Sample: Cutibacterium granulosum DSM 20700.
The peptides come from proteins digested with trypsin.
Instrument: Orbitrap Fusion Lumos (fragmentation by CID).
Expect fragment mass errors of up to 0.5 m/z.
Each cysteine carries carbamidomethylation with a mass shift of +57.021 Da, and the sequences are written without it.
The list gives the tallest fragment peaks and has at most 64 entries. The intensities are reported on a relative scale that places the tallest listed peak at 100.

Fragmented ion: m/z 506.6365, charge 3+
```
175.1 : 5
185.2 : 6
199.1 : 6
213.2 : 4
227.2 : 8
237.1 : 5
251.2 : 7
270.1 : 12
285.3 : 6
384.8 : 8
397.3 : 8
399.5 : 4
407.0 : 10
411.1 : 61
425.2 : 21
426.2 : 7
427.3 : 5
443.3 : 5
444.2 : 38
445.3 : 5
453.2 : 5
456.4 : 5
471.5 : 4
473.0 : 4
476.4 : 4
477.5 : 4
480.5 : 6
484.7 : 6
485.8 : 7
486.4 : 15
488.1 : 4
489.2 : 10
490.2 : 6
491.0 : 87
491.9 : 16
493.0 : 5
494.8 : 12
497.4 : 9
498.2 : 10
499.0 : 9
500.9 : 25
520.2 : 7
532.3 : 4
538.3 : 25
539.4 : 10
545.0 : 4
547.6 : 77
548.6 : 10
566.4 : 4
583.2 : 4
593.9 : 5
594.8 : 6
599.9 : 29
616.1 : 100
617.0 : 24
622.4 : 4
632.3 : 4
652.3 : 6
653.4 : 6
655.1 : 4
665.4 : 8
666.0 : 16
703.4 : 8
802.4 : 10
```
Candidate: TSVHLPVTARPALR
ID confidence: 0.85
Calculated mass: 1516.8838 Da
Observed mass: 1516.888 Da
Peptide ends: one end was not made by the enzyme
Annotation: y1 at 175.1, y4 at 456.4, y9^2 at 491.0, y10^2 at 547.6, y12^3 at 444.2, b4 at 425.2, b5 at 538.3, b5-H2O at 520.2, a4 at 397.3, y11^3 or b12^3 at 411.1, y11^2 or b12^2 at 616.1, y12^2 or y6-H2O at 665.4, p-H2O^3 at 500.9, b4 13C at 426.2, b5 13C at 539.4